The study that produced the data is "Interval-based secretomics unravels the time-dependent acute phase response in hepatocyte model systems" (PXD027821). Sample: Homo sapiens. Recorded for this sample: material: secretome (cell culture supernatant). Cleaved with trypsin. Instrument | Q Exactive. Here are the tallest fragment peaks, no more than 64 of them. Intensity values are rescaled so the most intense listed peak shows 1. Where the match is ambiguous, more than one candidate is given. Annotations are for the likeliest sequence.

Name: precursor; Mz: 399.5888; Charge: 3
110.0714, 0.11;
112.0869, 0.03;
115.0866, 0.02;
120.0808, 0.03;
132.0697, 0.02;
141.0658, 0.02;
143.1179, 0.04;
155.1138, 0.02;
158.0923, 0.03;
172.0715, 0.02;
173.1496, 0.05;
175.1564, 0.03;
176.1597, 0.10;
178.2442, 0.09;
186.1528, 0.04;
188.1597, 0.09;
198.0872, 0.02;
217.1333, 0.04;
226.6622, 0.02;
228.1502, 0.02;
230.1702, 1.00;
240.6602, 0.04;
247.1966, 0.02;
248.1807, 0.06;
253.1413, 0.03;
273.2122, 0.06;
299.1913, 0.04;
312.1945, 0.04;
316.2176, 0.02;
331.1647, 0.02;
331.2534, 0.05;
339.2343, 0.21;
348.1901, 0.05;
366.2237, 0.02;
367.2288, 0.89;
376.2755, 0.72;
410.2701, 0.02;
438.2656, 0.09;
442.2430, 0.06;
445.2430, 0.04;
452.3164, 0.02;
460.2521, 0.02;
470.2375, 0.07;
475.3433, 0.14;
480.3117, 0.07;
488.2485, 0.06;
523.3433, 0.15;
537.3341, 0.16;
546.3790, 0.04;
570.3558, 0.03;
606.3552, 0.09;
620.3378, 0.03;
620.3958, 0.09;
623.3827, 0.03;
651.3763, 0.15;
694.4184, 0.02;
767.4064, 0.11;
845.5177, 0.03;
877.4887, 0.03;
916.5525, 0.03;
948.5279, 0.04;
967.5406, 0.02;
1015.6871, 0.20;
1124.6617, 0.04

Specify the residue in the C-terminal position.
The residue is lysine (K).

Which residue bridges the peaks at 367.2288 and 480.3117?
Delta = 113.0829; match: leucine or isoleucine (L/I) (residue mass 113.0841).

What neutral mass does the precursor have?
It comes to 1195.745 Da, via (m/z − 1.00728) × 3.

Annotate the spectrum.
* 376.2755 = y1
* 475.3433 = y2
* 546.3790 = y3
* 367.2288 = b1
* 480.3117 = b2
* 240.6602 = b2^2
* 537.3341 = b3
* 651.3763 = b4
* 339.2343 = a1
* 452.3164 = a2
* 623.3827 = a4
* 172.0715 = int GN
* 110.0714 = imm. H
* 230.1702 = tag ion

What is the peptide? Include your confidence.
[TMT6plex]-HLGNAVK[TMT6plex]
Certainty: 0.99

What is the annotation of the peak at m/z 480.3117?
That peak, m/z 480.3117, is b2: the first 2 residues (HL), charge 1+.

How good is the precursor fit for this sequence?
Taking 399.5887 as the calculated m/z, the error equals +0.2 ppm.

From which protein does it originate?
tRNA (guanine(27)-N(2))-dimethyltransferase (TRMT1L, Q7Z2T5), residues 296 to 302.

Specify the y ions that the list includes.
y1, y2 and y3.